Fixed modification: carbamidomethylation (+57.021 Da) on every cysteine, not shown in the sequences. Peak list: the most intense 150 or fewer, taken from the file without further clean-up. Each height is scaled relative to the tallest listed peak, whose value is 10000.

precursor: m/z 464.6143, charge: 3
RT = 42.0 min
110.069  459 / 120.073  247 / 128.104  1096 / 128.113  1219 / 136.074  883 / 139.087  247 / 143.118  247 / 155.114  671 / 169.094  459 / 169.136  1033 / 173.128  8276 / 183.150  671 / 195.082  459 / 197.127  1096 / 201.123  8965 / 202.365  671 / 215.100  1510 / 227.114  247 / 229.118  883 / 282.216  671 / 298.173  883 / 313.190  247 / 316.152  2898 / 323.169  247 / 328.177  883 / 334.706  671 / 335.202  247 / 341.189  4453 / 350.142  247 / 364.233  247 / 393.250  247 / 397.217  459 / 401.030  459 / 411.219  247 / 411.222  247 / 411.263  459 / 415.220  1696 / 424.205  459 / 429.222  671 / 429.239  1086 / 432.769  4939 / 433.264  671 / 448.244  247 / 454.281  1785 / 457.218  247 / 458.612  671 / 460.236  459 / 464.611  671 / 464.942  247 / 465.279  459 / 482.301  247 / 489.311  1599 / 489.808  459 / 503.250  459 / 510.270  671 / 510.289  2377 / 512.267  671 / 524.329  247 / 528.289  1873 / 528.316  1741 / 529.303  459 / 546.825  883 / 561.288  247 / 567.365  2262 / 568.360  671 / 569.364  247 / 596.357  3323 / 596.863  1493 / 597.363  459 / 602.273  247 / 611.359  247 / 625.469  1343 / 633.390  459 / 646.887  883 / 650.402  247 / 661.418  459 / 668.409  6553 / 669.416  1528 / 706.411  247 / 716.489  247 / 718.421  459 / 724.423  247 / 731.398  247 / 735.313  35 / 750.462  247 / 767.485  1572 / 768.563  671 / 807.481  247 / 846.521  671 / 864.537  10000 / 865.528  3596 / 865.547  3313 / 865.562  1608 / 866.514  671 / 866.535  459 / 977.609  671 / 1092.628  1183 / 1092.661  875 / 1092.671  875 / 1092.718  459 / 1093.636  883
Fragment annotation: immonium H 110.069; PV-CO internal 169.136; a2 173.128; PV internal 197.127; b2 201.123; VD internal 215.100; DI internal 229.118; PVT internal 298.173; TVD internal 316.152; y6++ 334.706; y6++ iso1 335.202; y3 341.189; LIH internal 364.233; b4-H2O 397.217; IPVT internal 411.263; b4 415.220; TVDI internal 429.239; y8++ 432.769; y8++ iso1 433.264; y4 454.281; precursor-H2O+++ 458.612; precursor+++ 464.611; precursor+++ iso1 464.942; TLIH internal 465.279; y9++ 489.311; y9++ iso1 489.808; b5-H2O 510.289; b5 528.289; y10++ 546.825; y5 567.365; y5 iso1 568.360; y5 iso2 569.364; y11++ 596.357; y11++ iso1 596.863; y11++ iso2 597.363; y12++ 646.887; y6-H2O 650.402; y6 668.409; y6 iso1 669.416; b7-H2O 706.411; b7 724.423; y7-NH3 750.462; y7 767.485; b8-H2O 807.481; y8-H2O 846.521; y8 864.537; y8 iso1 865.528; y8 iso1 865.547; y9 977.609; y10 1092.628
Rank 1: VTVDIPVTLIHGK
Confidence: secure
PTMs: none
Molecular formula: C64H110N16O18
Matched intensity: 77%
Cleavages seen: 10 of 12
Neutral mass: 1390.821 Da

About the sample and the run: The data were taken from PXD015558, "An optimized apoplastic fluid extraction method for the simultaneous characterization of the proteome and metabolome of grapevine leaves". The sample was prepared from Vitis vinifera. The sample: material: leaf apoplastic fluid; extract: apoplastic proteins, methanol/ammonium acetate precipitated, in-gel trypsin digest. Proteins were cut into peptides with trypsin. Acquisition instrument: TripleTOF 6600.